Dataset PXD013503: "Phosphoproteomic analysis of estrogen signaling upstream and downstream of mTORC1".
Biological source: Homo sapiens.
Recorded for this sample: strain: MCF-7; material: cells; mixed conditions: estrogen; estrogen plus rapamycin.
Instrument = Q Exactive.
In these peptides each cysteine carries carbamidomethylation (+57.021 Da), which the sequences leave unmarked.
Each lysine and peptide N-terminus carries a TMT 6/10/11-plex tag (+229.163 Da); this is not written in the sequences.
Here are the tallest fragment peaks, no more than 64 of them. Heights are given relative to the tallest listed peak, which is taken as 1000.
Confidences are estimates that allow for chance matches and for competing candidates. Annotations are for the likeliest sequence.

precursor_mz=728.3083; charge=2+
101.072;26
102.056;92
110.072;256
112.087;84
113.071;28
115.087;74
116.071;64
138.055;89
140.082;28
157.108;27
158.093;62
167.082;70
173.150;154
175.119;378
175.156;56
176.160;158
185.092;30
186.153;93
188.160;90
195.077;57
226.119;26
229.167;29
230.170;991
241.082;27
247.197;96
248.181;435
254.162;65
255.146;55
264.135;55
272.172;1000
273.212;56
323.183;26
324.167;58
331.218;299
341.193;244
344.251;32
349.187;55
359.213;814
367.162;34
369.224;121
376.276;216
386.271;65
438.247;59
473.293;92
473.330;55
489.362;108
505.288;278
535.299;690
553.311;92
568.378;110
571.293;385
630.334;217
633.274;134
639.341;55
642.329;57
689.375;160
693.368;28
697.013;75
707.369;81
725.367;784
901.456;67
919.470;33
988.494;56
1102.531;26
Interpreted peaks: {"175.119": "y1+", "272.172": "y2+", "633.274": "y5+", "359.213": "b1+", "571.293": "b3+", "642.329": "b4+", "157.108": "y1-H2O+", "158.093": "y1-NH3+", "254.162": "y2-H2O+", "255.146": "y2-NH3+", "341.193": "y3-H3PO4+", "535.299": "y5-H3PO4+", "725.367": "b5-H3PO4+", "919.470": "b7-H3PO4+", "331.218": "a1+", "102.056": "imm E", "112.087": "imm R-NH3", "230.170": "cleaved tag"}
Top hit: EPDAT[Phospho]PPS[Phospho]PR - 99%
Modifications: phosphorylation on T5 and phosphorylation on S8
Calculated monoisotopic mass: 1454.6047 Da
Explained intensity: 60%
Protein: DNA excision repair protein ERCC-5 (ERCC5, P28715)